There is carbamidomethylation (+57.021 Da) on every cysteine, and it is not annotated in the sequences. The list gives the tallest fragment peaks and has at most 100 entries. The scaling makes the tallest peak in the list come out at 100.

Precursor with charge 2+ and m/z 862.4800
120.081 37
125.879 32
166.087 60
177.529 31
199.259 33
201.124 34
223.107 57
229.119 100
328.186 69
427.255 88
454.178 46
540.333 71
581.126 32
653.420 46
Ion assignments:
229.119	b2
427.255	b4
540.333	b5
328.186	b3
166.087	y1
223.107	y2
653.420	b6
120.081	F immonium
201.124	a2
Top candidate: DLVVLLFETALLSSGF
Chance of being right: 0.90
Could also be: -
Matched intensity: 76% | Order not fixed by the main ion series: D1-L2, F7-S14

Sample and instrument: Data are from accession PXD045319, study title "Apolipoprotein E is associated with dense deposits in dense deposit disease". Species: Homo sapiens. The peptides result from digestion with trypsin.